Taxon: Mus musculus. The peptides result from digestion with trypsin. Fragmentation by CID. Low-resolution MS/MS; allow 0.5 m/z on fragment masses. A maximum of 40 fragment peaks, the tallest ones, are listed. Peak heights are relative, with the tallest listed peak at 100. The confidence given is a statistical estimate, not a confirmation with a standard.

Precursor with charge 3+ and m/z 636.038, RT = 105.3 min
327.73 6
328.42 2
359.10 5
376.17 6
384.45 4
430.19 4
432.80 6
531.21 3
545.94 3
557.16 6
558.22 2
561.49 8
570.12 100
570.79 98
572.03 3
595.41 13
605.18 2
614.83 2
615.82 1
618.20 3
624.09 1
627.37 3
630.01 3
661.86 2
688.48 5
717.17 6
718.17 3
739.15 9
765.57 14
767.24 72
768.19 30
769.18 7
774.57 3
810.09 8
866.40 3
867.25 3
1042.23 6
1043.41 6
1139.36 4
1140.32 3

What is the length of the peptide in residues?
Residue count: 15.

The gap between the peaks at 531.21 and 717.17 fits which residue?
The residue mass of tryptophan (W) is 186.08, which matches the gap of 185.96.

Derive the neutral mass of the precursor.
(m/z − 1.00728) × 3 = 1905.092 Da.

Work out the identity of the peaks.
ion	m/z
y4	430.19
y5	531.21
y6	717.17
y9	1042.23
y10	1139.36
y10²⁺	570.12
b3	557.16
b5	767.24
b9²⁺	595.41
b10²⁺	688.48
b13²⁺	810.09
b14²⁺	866.40
b12-H2O²⁺	765.57
b11²⁺ or a5	739.15
precursor-H2O³⁺	630.01
b3 13C	558.22
y6 13C	718.17
b5 13C	768.19
y10 13C	1140.32

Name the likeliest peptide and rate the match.
#1 (+229.16)-VDLPLPPEVWTAALR	near certain, 99%

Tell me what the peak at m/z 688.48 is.
That peak, m/z 688.48, is b10²⁺: the first 10 residues (VDLPLPPEVW), charge 2+.

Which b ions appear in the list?
b3, b5, b9, b10, b13 and b14.